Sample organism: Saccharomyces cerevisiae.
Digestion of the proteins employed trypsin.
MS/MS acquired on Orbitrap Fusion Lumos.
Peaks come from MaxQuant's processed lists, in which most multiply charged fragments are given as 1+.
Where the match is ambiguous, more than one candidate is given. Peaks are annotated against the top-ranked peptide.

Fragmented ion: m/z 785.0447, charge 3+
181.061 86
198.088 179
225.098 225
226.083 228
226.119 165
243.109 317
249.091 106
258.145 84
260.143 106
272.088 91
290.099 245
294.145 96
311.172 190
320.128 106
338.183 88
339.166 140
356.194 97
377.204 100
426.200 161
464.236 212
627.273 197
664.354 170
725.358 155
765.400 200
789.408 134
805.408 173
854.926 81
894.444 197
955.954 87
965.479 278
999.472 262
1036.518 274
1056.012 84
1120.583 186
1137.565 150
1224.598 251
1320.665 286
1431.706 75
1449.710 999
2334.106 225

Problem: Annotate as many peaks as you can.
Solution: 1449.710 = y14; 243.109 = b2; 965.479 = y9; 1036.518 = y10; 999.472 = y19++; 1224.598 = y12; 290.099 = internal SSD; 226.083 = b2-NH3; 225.098 = b2-H2O; 464.236 = y4; 765.400 = y7; 627.273 = b6-H2O; 894.444 = y8; 664.354 = y6; 226.119 = internal PQ; 426.200 = b4-NH3; 725.358 = y14++; 1137.565 = y11; 339.166 = b3-NH3; 789.408 = y15++; 260.143 = internal MK; 377.204 = y3; 356.194 = b3; 272.088 = internal SSD-H2O; 338.183 = b3-H2O; 955.954 = y18++; 1056.012 = y20++; 258.145 = y2-H2O; 854.926 = y16++; 1431.706 = y14-H2O

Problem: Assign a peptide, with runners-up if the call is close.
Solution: QNISSDMKPQSTAAETSISTEK
Probability correct: 0.99